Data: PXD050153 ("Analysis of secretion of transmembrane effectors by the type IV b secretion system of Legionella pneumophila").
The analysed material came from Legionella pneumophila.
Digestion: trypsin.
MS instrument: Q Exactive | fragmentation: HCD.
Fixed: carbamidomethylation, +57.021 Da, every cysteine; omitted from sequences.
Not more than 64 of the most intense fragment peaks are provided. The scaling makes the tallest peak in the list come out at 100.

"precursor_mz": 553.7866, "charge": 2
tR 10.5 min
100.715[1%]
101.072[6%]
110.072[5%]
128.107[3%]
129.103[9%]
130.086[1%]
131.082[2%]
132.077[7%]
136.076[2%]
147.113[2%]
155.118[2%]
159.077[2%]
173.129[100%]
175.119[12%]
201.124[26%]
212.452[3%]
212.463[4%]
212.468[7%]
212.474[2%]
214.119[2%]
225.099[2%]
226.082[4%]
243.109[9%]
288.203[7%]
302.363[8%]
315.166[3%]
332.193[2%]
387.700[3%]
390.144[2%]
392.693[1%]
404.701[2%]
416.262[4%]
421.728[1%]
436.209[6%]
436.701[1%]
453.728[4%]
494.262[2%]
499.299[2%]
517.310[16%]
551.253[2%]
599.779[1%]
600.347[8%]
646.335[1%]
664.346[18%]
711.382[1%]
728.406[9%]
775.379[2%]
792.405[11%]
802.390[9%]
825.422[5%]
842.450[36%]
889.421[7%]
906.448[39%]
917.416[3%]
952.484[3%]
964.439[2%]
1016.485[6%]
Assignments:
101.072,imm Q
173.129,a2+
175.119,y1+
201.124,b2+
214.119,VN internal
243.109,NQ internal
288.203,y2+
315.166,b3+
387.700,y6-H2O++
390.144,NQM(+15.99) internal
416.262,y3+
421.728,y7-CH4SO++
453.728,y7++
494.262,y8-H2O++
499.299,y4-H2O+
517.310,y4+
600.347,y5-CH4SO+
646.335,y5-H2O+
664.346,y5+
728.406,y6-CH4SO+
775.379,y6-NH3+
792.405,y6+
842.450,y7-CH4SO+
889.421,y7-NH3+
906.448,y7+
Assignment: TVNQM(+15.99)TQLR
P(correct): 99%
Molecular formula: C44H79N15O16S
Precursor mass error: +3.3 ppm
Explained intensity: 75%
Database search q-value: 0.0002
Species: Legionella pneumophila
Observed mass: 1105.559 Da
Termini: one end was not made by the enzyme
Residues the ladder does not order: T1-V2